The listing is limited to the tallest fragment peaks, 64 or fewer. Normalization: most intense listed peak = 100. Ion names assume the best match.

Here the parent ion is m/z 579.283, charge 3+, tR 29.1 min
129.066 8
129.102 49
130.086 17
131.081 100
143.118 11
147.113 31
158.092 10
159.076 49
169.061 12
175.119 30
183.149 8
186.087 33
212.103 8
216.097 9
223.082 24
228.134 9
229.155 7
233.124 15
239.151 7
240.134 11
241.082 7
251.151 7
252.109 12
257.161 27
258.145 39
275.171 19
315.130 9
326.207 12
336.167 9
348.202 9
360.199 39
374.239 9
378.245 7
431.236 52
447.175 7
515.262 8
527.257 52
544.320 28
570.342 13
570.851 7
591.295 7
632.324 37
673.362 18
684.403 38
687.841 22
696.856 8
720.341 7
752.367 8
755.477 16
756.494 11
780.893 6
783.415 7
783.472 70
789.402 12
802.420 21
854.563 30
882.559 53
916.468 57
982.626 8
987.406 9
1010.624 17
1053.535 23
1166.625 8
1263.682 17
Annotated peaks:
175.119  y1 +R
360.199  y4 +GAG
431.236  y5 +A
544.320  y6 +L
673.362  y7 +E
527.257  y10++ +HNE
632.324  y12++ +PL
159.076  b2 +SA
216.097  b3 +G
158.092  y1-NH3
687.841  y13-H2O++
752.367  y14-NH3++
131.081  a2
186.087  int(GAG)
315.130  int(GQE)
348.202  int(PLH)
Suggested sequence: SAGQEPLHNEELAGAGR
Certainty: confident, 99%
Next best: none close
Mods: none; Monoisotopic mass: 1734.8285 Da; Explained intensity: 38%; Cleavages seen: 9 of 16; Source protein: DDRGK domain-containing protein 1 (DDRGK1, Q96HY6); Order not shown by the fragments: S1-A2, Q4-E5, P6-L7, H8-E10, G14-G16

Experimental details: The sample analysed here came from Homo sapiens. Conditions of this sample: clinical group: histologically normal; time: fetal; material: gut; extract: basic reversed-phase peptide fractionation; method: basic reversed-phase fractionation, LTQ Orbitrap Elite; fraction: 12. The peptide ions were fragmented by HCD.